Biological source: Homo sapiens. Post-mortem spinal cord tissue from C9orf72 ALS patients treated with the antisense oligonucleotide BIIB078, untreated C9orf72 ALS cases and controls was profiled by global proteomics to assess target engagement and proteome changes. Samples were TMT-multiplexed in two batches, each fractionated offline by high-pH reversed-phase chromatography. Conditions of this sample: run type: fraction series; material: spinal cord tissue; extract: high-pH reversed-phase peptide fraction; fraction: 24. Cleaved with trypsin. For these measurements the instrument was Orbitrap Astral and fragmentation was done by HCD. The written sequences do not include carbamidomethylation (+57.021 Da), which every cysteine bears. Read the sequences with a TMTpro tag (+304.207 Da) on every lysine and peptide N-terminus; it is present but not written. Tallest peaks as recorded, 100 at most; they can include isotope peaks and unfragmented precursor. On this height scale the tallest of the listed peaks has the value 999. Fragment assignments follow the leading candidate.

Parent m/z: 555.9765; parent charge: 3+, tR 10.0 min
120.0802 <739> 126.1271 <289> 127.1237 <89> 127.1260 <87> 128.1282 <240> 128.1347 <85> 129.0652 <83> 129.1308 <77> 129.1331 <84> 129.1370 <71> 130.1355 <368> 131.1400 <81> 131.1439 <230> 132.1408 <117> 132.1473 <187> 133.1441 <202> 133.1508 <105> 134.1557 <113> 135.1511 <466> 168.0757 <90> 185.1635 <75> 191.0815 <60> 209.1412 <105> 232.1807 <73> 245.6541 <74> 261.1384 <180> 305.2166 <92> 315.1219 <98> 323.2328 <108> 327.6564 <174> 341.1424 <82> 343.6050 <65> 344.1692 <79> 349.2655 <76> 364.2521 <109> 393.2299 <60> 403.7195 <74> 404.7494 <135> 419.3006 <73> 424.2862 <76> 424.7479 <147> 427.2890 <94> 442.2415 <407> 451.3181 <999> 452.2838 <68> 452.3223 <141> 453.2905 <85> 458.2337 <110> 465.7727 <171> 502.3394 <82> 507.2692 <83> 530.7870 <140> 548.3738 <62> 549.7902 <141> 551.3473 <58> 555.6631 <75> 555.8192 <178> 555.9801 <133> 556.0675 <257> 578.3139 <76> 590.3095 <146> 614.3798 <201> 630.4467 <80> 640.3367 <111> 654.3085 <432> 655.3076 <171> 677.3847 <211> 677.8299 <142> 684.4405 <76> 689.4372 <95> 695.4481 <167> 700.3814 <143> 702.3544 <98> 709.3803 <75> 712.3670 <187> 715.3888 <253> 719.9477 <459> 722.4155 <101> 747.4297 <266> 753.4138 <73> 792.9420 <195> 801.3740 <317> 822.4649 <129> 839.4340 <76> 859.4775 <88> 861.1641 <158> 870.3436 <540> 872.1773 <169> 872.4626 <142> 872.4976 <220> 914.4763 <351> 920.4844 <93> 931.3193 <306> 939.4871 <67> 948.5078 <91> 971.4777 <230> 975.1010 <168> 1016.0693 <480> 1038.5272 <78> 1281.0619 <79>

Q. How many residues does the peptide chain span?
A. A total of 9 residues.

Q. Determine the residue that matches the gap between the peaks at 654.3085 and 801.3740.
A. Difference 147.0655, in line with phenylalanine (F) (residue mass 147.0684).

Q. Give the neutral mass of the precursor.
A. Taking the proton mass 1.00728 off the m/z and then multiplying by 3 gives 1664.908 Da.

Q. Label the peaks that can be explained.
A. 451.32 is y1, 120.08 is F immonium, 135.15 is tag reporter, 654.31 is b3, 130.14 is tag reporter, 801.37 is b4, 126.13 is tag reporter, 128.13 is tag reporter, 131.14 is tag reporter, 971.48 is b6, 133.14 is tag reporter, 132.15 is tag reporter, 655.31 is b3 iso1, 695.45 is y3, 590.31 is b3-CH4SO, 452.32 is y1 iso1, 555.98 is parent+++, 132.14 is tag reporter, 134.16 is tag reporter, 364.25 is a1, 133.15 is tag reporter, 127.12 is tag reporter, 127.13 is tag reporter, 128.13 is tag reporter, 129.13 is tag reporter, 131.14 is tag reporter, 1038.53 is b7-CH4SO, 129.13 is tag reporter, 129.14 is tag reporter

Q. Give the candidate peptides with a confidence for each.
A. SM[Oxidation]DFIGMIK (prob. 90%)

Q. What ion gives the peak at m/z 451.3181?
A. m/z: 451.3181 | Ion: y1 | Description: the last residue (K), charge 1+

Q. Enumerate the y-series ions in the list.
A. y1 and y3.

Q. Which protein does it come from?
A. VPS35 endosomal protein-sorting factor-like (VPS35L, Q7Z3J2), residues 444 to 452.